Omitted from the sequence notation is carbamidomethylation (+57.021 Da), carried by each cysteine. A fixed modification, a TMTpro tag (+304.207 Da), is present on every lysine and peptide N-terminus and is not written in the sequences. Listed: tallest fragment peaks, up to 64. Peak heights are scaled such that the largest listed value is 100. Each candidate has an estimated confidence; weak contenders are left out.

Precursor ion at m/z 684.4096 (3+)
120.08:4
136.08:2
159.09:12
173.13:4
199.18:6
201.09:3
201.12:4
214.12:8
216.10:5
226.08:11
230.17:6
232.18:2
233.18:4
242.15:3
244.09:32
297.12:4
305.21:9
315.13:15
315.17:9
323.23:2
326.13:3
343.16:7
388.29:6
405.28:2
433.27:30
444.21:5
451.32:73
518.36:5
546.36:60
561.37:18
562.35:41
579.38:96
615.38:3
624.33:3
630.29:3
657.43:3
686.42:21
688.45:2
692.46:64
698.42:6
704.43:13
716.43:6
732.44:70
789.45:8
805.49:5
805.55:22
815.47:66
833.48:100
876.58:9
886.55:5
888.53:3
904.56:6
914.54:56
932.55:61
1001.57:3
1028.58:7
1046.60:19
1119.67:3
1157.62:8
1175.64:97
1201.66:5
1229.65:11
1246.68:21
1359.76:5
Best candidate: QIWTVNEALIQK
Chance of being right: 0.99
Modifications: only the fixed ones
Calculated monoisotopic mass: 2050.2072 Da
Explained intensity: 90%
Backbone bonds with an ion: 11 of 11
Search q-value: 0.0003
Order not shown by the fragments: none
Fragment ions: 159.09 imm. W | 173.13 int. TV-CO | 201.09 int. EA | 201.12 int. TV | 214.12 int. VN | 216.10 int. NE-CO | 226.08 int. NE-H2O | 242.15 int. IQ | 244.09 int. NE | 297.12 int. NEA-H2O | 305.21 whole tag | 315.13 int. NEA | 315.17 int. TVN | 343.16 int. VNE | 405.28 a_1 | 433.27 b_1 | 444.21 int. TVNE | 451.32 y_1 | 518.36 a_2 | 546.36 b_2 | 561.37 y_2-H2O | 562.35 y_2-NH3 | 579.38 y_2 | 692.46 y_3 | 732.44 b_3 | 805.49 a_4 | 805.55 y_4 | 815.47 b_4-H2O | 833.48 b_4 | 876.58 y_5 | 904.56 a_5 | 914.54 b_5-H2O | 932.55 b_5 | 1028.58 b_6-H2O | 1046.60 b_6 | 1119.67 y_7 | 1157.62 b_7-H2O | 1175.64 b_7 | 1229.65 b_8-NH3 | 1246.68 b_8 | 1359.76 b_9

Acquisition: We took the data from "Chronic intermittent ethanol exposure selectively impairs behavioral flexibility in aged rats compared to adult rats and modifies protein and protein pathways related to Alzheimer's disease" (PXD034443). Sample from Rattus norvegicus. Sample conditions: material: hippocampus; time: aged (70 weeks old at start); tmt mix: ethanol gavage and water gavage rats; fraction: 13. Enzyme used for proteolysis: trypsin. These spectra were measured on Q Exactive HF.